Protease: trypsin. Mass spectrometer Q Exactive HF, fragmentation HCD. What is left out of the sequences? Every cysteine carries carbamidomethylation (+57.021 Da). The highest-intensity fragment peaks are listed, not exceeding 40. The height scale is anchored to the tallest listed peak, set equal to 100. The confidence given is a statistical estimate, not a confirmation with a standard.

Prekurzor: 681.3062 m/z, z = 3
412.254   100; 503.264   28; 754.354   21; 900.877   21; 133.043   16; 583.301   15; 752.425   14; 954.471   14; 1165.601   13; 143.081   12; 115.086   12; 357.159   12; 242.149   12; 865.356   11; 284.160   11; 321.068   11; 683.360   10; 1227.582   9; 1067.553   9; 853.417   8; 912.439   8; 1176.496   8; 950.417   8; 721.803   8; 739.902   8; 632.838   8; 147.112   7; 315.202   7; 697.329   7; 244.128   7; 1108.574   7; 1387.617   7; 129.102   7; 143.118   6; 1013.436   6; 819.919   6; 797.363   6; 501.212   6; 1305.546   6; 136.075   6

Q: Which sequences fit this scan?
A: AAVAGETHEYTDMYPGMAK (confident, 99%)

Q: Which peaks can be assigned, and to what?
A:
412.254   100 ?; 503.264   28 y5; 754.354   21 ?; 900.877   21 y16++; 133.043   16 ?; 583.301   15 ?; 752.425   14 ?; 954.471   14 ?; 1165.601   13 ?; 143.081   12 b2; 115.086   12 a2; 357.159   12 PGMA internal; 242.149   12 b3; 865.356   11 y15++; 284.160   11 ?; 321.068   11 ?; 683.360   10 ?; 1227.582   9 ?; 1067.553   9 ?; 853.417   8 ?; 912.439   8 ?; 1176.496   8 y10; 950.417   8 y17++; 721.803   8 y12++; 739.902   8 ?; 632.838   8 ?; 147.112   7 y1; 315.202   7 ?; 697.329   7 ?; 244.128   7 ?; 1108.574   7 ?; 1387.617   7 ?; 129.102   7 y1-H2O; 143.118   6 ?; 1013.436   6 y9; 819.919   6 ?; 797.363   6 y7; 501.212   6 ?; 1305.546   6 y11; 136.075   6 Imm-Y

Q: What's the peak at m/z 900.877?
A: At m/z 900.877 the ion is y16++, which denotes the last 16 residues (AGETHEYTDMYPGMAK), charge 2+.

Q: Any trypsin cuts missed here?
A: No missed cleavages.

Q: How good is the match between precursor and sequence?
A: Theoretical m/z 681.3046; mass error +2.3 ppm.